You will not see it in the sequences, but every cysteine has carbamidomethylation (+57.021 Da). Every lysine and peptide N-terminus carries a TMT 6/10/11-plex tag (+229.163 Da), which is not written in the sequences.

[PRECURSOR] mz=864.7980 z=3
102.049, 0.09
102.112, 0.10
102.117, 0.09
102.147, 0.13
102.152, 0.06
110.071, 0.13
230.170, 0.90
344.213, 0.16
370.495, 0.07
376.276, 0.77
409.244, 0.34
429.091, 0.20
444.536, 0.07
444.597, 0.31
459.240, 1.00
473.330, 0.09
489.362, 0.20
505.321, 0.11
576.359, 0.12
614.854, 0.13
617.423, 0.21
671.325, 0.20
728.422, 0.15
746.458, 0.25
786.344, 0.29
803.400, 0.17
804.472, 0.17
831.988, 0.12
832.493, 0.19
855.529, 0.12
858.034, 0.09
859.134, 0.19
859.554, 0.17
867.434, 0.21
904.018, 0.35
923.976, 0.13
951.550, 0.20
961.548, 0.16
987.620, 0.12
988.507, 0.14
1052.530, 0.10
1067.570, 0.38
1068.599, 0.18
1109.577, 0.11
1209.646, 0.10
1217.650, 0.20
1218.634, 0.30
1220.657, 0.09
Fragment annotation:
376.276  y1 +K
489.362  y2 +L
617.423  y3 +Q
746.458  y4 +E
859.554  y5 +I
987.620  y6 +Q
904.018  y11^2
961.548  y12^2 +D
1067.570  y14^2 +PD
344.213  b1 +N
459.240  b2 +D
671.325  b4 +PD
786.344  b5 +D
803.400  b10^2
867.434  b11^2 +Q
923.976  b12^2 +I
988.507  b13^2 +E
1052.530  b14^2 +Q
859.134  prec-NH3^3
230.170  tag ion
Top hit: NDPDDGKEFEQIEQLK (prob. 99%)
Modifications: only the fixed ones
Calculated monoisotopic mass: 2591.3687 Da
Error: +1.3 ppm
Explained intensity: 60%
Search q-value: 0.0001
Species: Rattus norvegicus
Precursor neutral mass: 2591.372 Da

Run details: The sample analysed here came from Rattus norvegicus. Digestion: trypsin. The data come from LTQ Orbitrap Elite.